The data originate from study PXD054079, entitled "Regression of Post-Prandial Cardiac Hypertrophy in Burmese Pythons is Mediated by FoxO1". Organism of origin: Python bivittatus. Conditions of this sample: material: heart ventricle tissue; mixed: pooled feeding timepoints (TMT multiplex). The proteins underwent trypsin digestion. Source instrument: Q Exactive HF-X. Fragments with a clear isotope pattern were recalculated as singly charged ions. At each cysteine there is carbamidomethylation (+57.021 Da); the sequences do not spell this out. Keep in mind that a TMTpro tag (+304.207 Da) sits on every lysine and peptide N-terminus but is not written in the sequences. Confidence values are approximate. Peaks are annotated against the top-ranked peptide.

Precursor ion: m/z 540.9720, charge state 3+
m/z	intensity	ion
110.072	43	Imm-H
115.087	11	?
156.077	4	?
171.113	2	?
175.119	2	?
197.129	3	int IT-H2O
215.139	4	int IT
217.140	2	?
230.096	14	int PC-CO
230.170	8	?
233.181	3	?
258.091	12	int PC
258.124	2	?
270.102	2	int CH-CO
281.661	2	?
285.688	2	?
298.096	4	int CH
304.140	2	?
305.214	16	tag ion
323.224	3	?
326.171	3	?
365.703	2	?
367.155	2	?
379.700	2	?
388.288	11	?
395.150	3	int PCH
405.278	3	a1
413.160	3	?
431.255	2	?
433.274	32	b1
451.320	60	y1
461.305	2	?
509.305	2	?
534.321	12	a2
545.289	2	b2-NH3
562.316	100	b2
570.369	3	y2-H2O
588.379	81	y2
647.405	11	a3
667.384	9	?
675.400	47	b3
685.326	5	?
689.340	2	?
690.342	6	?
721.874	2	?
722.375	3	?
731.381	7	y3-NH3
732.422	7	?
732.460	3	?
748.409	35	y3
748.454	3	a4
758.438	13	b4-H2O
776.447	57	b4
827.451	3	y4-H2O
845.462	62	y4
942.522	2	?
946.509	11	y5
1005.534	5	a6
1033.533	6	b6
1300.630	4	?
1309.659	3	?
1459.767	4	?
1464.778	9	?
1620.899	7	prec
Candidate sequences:
1. QEITPCHK 0.99
Modified residues: only the fixed ones
Formula: C58[13C]14H119N15[15N]4O20S
Share of listed intensity explained: 83%
Bond coverage: 7 of 7
Species: Python bivittatus